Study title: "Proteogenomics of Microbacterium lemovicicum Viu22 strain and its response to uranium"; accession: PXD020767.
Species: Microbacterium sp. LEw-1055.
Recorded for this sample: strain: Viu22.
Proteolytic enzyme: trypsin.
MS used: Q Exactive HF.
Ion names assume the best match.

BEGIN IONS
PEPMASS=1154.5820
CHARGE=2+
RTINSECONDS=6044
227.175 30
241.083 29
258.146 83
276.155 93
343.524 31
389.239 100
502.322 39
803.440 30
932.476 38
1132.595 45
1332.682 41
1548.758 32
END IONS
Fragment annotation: 276.155 -> y2 +EK | 389.239 -> y3 +L | 502.322 -> y4 +L | 803.440 -> b6 | 932.476 -> b7 +E | 1132.595 -> b9 +TV | 1332.682 -> b11 +AE | 1548.758 -> b13 +TD | 258.146 -> y2-H2O | 227.175 -> LL internal
What it could be: {"YREQLLETVAETDEELLEK": "high"}
Modified residues: none; Elemental formula: C100H162N24O38; Calculated mass: 2307.1482 Da; Share of listed intensity explained: 90%; Bonds covered: 8 of 18; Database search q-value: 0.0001; Precursor neutral mass: 2307.149 Da; Residues the ladder does not order: Y1-L6, T8-V9, A10-E11, T12-D13, E18-K19